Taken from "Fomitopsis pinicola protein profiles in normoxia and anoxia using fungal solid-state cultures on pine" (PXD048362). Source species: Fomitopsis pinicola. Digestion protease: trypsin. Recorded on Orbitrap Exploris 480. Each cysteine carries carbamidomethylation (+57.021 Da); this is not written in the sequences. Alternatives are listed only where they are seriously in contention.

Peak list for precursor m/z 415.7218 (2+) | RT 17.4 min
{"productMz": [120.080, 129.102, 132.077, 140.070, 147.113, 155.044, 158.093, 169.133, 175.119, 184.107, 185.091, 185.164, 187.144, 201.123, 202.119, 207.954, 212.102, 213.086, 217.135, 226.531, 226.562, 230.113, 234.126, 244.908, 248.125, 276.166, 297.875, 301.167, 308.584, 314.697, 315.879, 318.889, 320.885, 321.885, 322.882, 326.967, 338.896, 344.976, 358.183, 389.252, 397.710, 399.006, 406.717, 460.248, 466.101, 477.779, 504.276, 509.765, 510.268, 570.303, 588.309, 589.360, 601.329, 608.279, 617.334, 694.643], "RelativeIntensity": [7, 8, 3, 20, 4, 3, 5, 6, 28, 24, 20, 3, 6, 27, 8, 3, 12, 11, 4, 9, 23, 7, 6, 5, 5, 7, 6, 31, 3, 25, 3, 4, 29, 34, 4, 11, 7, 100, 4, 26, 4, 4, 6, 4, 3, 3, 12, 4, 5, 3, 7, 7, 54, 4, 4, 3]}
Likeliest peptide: QTPDLTR (firm)
Monoisotopic mass: 829.4294 Da
Precursor error: -0.4 ppm
Matched intensity: 31%
Observed mass: 829.429 Da
Peak labels:
m/z 158.09: y1-NH3
m/z 175.12: y1
m/z 202.12: a2
m/z 212.10: b2-H2O
m/z 213.09: b2-NH3
m/z 230.11: b2
m/z 276.17: y2
m/z 301.17: y5++
m/z 389.25: y3
m/z 406.72: precursor-H2O++
m/z 504.28: y4
m/z 601.33: y5